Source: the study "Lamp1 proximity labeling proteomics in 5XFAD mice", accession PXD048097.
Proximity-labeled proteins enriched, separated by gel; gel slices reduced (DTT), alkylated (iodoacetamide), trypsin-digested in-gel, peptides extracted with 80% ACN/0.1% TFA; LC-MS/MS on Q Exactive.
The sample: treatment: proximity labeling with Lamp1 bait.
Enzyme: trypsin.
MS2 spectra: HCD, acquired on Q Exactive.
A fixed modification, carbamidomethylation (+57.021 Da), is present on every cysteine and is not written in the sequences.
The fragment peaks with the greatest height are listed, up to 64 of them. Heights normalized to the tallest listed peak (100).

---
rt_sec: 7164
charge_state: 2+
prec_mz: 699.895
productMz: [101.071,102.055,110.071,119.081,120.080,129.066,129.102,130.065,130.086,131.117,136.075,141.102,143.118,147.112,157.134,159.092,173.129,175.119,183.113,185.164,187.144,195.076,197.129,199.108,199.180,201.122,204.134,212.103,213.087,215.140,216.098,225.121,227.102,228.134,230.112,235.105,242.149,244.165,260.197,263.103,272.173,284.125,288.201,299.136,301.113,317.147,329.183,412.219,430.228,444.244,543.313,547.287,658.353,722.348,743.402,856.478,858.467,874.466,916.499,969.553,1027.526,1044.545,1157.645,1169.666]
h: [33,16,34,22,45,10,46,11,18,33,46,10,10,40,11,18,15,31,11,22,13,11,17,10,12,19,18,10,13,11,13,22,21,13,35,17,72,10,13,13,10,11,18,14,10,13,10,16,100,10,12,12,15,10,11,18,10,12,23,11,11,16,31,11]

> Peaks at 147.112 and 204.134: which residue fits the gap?
A difference of 57.022 is observed; it matches glycine (G), residue mass 57.021.

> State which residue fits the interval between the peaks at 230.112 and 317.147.
The interval measures 87.035 and matches serine (S), residue mass 87.032.

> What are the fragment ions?
147.11 (y1); 204.13 (y2); 743.40 (y7); 1169.67 (y11); 230.11 (b2); 317.15 (b3); 430.23 (b4); 543.31 (b5); 856.48 (b8); 969.55 (b9); 129.10 (y1-H2O); 130.09 (y1-NH3); 212.10 (b2-H2O); 213.09 (b2-NH3); 299.14 (b3-H2O); 412.22 (b4-H2O); 284.13 (int. PEG); 329.18 (int. QSL); 101.07 (imm. Q); 102.06 (imm. E)

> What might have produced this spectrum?
TQSLLLEAIPEGK - 99%

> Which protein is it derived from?
Zinc finger FYVE domain-containing protein 26 (Zfyve26, Q5DU37), residues 2131 to 2143.

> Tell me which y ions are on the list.
y1, y2, y7 and y11.

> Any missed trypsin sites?
None present.

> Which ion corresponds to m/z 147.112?
The peak at m/z 147.112 is y1: the last residue (K), charge 1+.